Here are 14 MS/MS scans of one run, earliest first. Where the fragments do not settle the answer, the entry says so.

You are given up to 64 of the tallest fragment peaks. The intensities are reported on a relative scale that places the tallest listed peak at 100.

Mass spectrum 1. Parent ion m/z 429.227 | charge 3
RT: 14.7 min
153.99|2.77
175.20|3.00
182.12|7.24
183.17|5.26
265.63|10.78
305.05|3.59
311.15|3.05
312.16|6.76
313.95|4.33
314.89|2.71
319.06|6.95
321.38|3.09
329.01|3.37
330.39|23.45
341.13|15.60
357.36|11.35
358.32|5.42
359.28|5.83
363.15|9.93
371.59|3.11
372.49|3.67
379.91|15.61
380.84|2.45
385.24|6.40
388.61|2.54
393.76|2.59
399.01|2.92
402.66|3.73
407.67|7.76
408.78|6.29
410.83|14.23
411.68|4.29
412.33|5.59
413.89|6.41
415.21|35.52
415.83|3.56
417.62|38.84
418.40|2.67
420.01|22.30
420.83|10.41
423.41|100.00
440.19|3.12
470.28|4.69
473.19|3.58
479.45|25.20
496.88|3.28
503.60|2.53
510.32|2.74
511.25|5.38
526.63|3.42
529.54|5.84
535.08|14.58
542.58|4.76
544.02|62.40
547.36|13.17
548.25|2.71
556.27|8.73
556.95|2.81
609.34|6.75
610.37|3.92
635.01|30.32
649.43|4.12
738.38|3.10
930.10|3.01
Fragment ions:
* 175.20 = y1 +R
* 265.63 = y4++ +QAR
* 330.39 = y5++ +E
* 379.91 = y6++ +V
* 415.21 = y7++ +A
* 479.45 = y8++ +Q
* 544.02 = y9++ +E
* 363.15 = y9+++
* 329.01 = b3 +QAE
* 556.27 = b10++
* 182.12 = b2-H2O
* 311.15 = b3-H2O
* 312.16 = b3-NH3
* 440.19 = b4-NH3
* 547.36 = b10-H2O++
* 423.41 = parent-H2O+++
Putative peptide: QAEQAVEQARR [0.99]
Modifications: none; Explained intensity: 51%

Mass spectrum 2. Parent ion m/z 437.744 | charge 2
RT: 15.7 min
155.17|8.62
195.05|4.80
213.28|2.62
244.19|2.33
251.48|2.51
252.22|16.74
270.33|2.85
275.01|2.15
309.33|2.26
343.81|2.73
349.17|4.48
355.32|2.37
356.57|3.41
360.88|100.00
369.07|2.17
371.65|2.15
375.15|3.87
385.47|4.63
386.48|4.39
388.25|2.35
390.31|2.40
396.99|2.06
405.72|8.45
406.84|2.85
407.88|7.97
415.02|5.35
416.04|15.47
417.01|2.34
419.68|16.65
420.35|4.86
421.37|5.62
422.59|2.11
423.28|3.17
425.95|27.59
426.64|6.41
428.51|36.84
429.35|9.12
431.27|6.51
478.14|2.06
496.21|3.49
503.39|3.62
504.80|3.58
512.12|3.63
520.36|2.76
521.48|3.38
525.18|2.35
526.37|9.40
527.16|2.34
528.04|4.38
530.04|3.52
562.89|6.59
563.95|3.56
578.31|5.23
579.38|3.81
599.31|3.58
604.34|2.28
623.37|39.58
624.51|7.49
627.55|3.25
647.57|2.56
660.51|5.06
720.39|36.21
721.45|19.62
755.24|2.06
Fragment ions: no ion series assigned
Putative peptide: none found

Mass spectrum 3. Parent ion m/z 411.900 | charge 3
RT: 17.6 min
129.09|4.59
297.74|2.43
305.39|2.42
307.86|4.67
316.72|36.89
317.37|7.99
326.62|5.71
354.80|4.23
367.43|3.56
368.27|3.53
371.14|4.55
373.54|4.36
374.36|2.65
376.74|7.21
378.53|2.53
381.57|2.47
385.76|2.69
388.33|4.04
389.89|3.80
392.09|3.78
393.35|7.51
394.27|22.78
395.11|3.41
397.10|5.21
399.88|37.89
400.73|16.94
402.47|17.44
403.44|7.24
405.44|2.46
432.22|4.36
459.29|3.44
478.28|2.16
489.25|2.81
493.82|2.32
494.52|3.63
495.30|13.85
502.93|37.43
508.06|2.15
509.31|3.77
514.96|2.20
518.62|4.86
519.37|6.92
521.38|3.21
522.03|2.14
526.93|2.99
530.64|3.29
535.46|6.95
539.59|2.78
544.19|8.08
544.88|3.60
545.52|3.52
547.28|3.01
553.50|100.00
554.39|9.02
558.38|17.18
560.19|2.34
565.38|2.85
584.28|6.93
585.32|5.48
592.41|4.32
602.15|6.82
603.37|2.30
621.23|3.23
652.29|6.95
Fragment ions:
* 432.22 = y3 +KER
* 316.72 = y5++ +LS
* 502.93 = y9++
* 553.50 = y10++ +T
* 544.19 = y10-H2O++
Putative peptide: KTSGIDLSKER [0.90]
Modifications: none; Explained intensity: 35%

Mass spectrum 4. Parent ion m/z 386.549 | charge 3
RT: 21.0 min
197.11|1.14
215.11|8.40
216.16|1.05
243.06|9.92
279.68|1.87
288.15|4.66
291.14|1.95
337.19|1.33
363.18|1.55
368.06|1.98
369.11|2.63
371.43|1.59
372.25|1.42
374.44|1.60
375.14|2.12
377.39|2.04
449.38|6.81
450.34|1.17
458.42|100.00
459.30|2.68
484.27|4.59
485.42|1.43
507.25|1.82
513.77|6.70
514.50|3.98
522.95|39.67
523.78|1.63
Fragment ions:
* 288.15 = y2 +IR
* 458.42 = y7++
* 522.95 = y8++ +E
* 449.38 = y7-H2O++
* 513.77 = y8-H2O++
* 215.11 = a2
* 243.06 = b2 or b4++
Putative peptide: LEEIDRNIR [0.90]
Modifications: none; Explained intensity: 82%

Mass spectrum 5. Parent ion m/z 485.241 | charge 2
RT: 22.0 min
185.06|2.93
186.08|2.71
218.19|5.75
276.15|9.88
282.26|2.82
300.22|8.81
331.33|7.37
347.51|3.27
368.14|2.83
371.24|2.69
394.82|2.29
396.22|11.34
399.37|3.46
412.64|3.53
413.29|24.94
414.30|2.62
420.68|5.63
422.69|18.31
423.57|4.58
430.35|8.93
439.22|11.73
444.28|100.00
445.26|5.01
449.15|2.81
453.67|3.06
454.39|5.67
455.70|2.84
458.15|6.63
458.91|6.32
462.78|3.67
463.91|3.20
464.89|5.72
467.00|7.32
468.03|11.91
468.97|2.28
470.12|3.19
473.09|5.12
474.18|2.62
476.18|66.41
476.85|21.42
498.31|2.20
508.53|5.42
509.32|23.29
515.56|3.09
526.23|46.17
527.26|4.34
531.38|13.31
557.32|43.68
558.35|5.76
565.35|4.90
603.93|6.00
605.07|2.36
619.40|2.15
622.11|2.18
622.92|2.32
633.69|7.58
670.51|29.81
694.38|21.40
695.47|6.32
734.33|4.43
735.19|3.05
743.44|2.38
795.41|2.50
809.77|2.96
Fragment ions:
* 218.19 = y2 +AK
* 331.33 = y3 +I
* 430.35 = y4 +V
* 531.38 = y5 +T
* 694.38 = y6 +Y
* 276.15 = b2 +C(cam)D
* 439.22 = b3 +Y
* 413.29 = y4-NH3
* 734.33 = b6-H2O
* 476.18 = parent-H2O++
* 414.30 = y4-NH3 iso1
* 695.47 = y6 iso1
Putative peptide: C(cam)DYTVIAK [0.90]
Modifications: carbamidomethylation on C1; Explained intensity: 28%

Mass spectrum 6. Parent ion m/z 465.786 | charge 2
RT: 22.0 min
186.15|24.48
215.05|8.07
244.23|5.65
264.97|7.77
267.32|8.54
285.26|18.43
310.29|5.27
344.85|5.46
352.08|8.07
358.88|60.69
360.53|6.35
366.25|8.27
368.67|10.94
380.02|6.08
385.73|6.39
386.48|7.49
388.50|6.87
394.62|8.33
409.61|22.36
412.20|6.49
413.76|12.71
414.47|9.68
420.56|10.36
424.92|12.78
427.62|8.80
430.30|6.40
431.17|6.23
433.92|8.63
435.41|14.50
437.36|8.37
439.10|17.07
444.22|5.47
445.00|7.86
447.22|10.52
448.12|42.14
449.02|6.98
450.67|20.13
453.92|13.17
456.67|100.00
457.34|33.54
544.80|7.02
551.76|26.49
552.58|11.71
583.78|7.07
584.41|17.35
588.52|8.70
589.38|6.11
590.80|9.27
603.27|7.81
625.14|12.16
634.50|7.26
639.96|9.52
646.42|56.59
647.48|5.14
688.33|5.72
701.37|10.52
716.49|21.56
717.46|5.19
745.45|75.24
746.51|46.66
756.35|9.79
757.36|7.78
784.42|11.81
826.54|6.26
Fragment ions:
* 646.42 = y6
* 745.45 = y7 +V
* 437.36 = y8++ +K
* 186.15 = b2 +GK
* 285.26 = b3 +V
* 784.42 = b8
* 456.67 = parent-H2O++
* 647.48 = y6 iso1
* 746.51 = y7 iso1
Putative peptide: GKVGDLLTK [0.90]
Modifications: none; Explained intensity: 35%

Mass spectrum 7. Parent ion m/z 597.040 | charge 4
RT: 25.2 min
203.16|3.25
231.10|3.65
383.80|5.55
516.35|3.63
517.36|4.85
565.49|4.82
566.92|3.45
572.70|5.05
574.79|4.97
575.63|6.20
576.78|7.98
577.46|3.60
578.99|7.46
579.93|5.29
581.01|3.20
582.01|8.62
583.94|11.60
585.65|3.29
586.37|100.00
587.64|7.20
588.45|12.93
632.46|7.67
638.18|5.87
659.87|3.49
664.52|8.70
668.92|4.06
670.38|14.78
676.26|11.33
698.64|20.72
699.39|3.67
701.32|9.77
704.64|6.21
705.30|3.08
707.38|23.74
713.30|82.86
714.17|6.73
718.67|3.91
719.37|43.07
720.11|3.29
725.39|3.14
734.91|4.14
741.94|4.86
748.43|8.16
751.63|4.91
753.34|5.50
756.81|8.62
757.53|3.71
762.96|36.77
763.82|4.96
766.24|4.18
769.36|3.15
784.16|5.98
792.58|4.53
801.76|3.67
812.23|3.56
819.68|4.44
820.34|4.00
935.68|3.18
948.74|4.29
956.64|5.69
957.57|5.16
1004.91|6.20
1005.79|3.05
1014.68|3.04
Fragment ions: no ion series assigned
Putative peptide: no reliable match

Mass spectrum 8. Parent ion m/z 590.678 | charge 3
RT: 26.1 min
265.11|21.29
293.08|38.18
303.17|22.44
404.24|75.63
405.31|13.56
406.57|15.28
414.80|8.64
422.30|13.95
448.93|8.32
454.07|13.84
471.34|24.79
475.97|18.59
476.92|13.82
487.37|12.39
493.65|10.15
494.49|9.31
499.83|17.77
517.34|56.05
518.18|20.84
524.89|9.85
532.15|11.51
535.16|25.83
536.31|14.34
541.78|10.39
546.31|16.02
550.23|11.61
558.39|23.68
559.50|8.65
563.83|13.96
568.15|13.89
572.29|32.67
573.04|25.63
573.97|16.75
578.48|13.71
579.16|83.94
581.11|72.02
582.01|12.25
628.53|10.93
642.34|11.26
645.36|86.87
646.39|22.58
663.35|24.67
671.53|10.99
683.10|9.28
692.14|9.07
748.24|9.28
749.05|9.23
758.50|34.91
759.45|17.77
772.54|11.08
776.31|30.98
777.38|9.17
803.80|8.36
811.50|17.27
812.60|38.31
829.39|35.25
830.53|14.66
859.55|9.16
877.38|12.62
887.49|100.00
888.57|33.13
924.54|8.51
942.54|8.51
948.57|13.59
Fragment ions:
* 487.37 = y4
* 558.39 = y5 +A
* 671.53 = y6 +I
* 772.54 = y7 +T
* 829.39 = y8 +G
* 942.54 = y9 +L
* 471.34 = b8++
* 499.83 = b9++ +G
* 550.23 = b10++ +T
* 642.34 = b12++ +IA
* 692.14 = b13++ +V
* 812.60 = b15++ +LQ
* 559.50 = y5 iso1
* 830.53 = y8 iso1
Putative peptide: KKEANEQLGTIAVLQK [0.99]
Modifications: none; Explained intensity: 17%

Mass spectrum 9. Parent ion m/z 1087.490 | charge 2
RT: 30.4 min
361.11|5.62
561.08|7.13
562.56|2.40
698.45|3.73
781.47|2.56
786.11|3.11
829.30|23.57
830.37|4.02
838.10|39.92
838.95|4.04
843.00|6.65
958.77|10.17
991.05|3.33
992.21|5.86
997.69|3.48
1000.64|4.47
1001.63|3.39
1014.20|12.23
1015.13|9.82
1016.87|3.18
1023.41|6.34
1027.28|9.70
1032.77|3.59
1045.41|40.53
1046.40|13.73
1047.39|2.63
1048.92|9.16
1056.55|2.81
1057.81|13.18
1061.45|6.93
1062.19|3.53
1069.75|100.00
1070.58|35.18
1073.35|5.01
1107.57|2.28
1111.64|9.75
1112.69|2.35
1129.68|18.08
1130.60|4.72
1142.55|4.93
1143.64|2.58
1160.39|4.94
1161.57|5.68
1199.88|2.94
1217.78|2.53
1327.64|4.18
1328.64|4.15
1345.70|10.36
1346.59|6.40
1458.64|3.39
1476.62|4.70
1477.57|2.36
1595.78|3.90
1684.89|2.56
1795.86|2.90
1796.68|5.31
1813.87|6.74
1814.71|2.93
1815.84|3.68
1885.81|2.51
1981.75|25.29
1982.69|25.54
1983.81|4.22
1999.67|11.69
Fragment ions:
* 361.11 = y3 +ADR
* 561.08 = y5 +AE
* 698.45 = y6 +H
* 829.30 = y7 +M
* 1045.41 = y9 +SE
* 1160.39 = y10 +D
* 838.10 = y14++
* 1129.68 = b9
* 1345.70 = b11 +SE
* 1476.62 = b12 +M
* 1684.89 = b14 +HA
* 1813.87 = b15 +E
* 1999.67 = b17 +AD
* 1027.28 = y9-H2O
* 1142.55 = y10-H2O
* 1111.64 = b9-H2O
* 1327.64 = b11-H2O
* 1458.64 = b12-H2O
* 1595.78 = b13-H2O
* 1795.86 = b15-H2O
* 1796.68 = b15-NH3
* 1981.75 = b17-H2O
* 1014.20 = y17-H2O++ or b8
* 1046.40 = y9 iso1
* 1112.69 = b9-H2O iso1
* 1130.60 = b9 iso1
* 1143.64 = y10-H2O iso1
* 1346.59 = b11 iso1
* 1477.57 = b12 iso1
* 1814.71 = b15 iso1
* 1982.69 = b17-H2O iso1
Putative peptide: EQIENMIRDSEMHAEADR [0.99]
Modifications: none; Explained intensity: 53%

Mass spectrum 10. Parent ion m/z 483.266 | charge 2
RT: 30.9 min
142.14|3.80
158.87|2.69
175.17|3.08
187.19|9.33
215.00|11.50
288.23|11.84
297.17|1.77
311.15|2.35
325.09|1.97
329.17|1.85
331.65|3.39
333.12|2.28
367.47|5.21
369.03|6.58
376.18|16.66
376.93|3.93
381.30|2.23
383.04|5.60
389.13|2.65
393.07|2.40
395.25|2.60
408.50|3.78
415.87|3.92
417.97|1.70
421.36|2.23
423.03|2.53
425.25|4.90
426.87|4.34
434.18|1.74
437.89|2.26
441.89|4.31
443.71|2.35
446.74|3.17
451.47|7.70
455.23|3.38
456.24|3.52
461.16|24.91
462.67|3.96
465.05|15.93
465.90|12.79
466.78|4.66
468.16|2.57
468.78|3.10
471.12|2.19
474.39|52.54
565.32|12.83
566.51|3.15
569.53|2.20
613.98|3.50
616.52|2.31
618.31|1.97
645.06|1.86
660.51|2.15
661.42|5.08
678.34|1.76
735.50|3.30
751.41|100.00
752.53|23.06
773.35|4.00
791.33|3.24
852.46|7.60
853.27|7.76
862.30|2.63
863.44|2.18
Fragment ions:
* 175.17 = y1 +R
* 288.23 = y2 +I
* 565.32 = y4 +NY
* 751.41 = y5 +W
* 376.18 = y5++
* 852.46 = y6 +T
* 215.00 = b2 +IT
* 678.34 = b5 +WNY
* 791.33 = b6 +I
* 773.35 = b6-H2O
* 187.19 = a2
* 474.39 = parent-H2O++
* 566.51 = y4 iso1
* 752.53 = y5 iso1
Putative peptide: ITWNYIR [0.95]
Modifications: none; Explained intensity: 56%

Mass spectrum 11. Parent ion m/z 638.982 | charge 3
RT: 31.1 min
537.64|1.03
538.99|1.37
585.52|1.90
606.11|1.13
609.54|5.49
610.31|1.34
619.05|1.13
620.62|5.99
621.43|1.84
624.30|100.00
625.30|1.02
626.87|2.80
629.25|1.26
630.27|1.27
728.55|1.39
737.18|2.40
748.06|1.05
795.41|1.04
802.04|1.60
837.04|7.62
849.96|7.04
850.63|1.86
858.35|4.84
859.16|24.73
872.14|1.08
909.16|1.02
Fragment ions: no ion series assigned
Putative peptide: not identified

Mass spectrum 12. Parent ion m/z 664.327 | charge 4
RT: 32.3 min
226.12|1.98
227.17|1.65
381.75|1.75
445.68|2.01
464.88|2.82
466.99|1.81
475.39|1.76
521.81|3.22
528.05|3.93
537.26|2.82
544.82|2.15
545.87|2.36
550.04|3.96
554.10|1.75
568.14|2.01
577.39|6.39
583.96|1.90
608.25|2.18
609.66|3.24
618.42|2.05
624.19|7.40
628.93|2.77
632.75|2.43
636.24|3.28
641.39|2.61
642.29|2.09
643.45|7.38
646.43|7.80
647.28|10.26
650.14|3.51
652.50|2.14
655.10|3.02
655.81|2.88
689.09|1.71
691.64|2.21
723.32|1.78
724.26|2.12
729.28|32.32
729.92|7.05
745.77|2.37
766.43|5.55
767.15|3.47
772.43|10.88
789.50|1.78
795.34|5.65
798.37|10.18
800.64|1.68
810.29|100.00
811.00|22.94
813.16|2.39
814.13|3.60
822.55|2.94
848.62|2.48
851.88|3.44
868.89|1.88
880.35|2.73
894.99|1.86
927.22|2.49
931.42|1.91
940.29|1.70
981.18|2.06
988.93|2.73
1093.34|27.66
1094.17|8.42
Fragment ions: no ion series assigned
Putative peptide: no peptide assigned

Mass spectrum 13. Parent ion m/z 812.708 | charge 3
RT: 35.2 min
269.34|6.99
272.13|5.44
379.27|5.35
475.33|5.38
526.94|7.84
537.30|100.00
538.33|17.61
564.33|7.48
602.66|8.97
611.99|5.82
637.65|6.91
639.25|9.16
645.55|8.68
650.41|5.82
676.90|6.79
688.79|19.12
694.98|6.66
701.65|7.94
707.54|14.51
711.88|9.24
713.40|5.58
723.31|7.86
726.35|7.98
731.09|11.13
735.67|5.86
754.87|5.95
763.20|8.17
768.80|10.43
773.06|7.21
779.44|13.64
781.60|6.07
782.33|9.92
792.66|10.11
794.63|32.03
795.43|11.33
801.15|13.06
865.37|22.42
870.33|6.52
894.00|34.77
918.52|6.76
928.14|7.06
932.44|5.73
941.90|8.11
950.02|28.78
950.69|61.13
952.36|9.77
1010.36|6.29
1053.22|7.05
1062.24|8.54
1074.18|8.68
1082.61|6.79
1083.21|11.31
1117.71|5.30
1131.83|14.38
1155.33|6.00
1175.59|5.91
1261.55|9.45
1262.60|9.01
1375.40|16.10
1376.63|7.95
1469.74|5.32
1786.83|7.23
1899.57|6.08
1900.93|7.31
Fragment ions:
* 272.13 = y2 +PR
* 537.30 = y5 +PPA
* 269.34 = y5++
* 650.41 = y6 +I
* 707.54 = y7 +G
* 952.36 = y17++
* 701.65 = b12++
* 865.37 = b15++ +DLV
* 1786.83 = b16 +G
* 894.00 = b16++
* 950.69 = b17++ +I
* 1083.21 = b20++ +PPA
* 1131.83 = b21++ +P
* 1074.18 = b20-H2O++
* 538.33 = y5 iso1
Putative peptide: EMASDNQM(ox)M(ox)GQFDLVGIPPAPR [0.40] / EM(ox)ASDNQM(ox)MGQFDLVGIPPAPR [0.25] / EM(ox)ASDNQMM(ox)GQFDLVGIPPAPR [0.25]

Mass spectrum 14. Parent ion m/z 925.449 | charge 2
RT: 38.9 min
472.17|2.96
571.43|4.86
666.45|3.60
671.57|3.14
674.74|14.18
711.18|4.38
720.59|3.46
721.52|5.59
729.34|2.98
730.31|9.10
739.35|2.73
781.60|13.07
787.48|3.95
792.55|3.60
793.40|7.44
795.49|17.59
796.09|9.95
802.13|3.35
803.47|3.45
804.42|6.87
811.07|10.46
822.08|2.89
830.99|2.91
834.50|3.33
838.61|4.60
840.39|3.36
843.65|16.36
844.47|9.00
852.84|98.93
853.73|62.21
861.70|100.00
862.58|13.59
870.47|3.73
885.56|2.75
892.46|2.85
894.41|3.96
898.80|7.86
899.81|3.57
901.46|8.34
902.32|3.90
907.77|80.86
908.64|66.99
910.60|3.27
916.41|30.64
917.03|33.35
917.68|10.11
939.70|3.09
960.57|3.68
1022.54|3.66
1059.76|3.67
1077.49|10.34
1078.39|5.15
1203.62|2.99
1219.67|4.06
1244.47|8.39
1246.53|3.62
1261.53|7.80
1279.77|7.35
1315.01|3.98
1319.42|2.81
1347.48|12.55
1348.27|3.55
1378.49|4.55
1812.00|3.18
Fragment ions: no ion series assigned
Putative peptide: no peptide assigned

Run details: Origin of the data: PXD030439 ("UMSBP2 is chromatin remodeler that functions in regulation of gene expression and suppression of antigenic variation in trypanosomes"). The specimen is from Trypanosoma brucei. Digested with trypsin. Spectra were acquired by CID fragmentation; the instrument was LTQ Orbitrap. The fragment scans are low resolution (about ±0.5 m/z).